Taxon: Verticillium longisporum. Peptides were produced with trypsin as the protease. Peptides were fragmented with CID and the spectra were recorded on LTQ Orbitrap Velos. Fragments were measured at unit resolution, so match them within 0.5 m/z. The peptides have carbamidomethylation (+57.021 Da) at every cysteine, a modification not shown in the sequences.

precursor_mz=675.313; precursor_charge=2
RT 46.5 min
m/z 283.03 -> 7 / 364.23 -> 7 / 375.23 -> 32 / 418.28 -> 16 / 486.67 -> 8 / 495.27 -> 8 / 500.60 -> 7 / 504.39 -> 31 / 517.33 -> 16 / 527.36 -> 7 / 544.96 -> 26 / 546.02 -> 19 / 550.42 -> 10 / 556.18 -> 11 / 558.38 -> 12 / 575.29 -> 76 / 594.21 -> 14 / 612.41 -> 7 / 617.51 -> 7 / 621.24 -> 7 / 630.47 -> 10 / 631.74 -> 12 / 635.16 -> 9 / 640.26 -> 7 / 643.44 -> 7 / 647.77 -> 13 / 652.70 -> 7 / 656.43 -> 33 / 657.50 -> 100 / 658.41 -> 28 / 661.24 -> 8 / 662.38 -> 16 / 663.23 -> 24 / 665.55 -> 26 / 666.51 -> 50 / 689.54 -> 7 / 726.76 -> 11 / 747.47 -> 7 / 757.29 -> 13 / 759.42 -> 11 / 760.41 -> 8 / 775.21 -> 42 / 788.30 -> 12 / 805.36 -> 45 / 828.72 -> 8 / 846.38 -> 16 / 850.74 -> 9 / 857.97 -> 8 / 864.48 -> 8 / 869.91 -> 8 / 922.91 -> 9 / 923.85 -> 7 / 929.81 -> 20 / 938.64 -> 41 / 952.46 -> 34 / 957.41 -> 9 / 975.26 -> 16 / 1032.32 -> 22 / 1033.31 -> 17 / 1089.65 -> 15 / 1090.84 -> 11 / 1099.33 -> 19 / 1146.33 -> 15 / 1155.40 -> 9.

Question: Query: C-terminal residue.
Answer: Lysine, symbol K.

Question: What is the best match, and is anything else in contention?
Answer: YSFFMVAEGNGK
P(correct): 99%

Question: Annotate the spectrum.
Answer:
y6 575.29
precursor-H2O++ 666.51
y8 805.36
b6 775.21
y9 952.46
y4 375.23
y5 504.39
b9 1032.32
y10 1099.33
b9 isotope 1033.31
b7 846.38
b8 975.26
a4 517.33
b10 1146.33
b6-H2O 757.29
y8-NH3 788.30
y10++ 550.42
b8-H2O 957.41
b4-H2O 527.36
a6 747.47

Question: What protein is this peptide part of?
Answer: SPX domain-containing protein (BN1723_014426, A0A0G4MA95), residues 505 to 516; it is shared, with other genes numbering 4.

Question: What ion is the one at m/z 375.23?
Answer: At m/z 375.23: y4, corresponding to the last 4 residues (GNGK), charge 1+.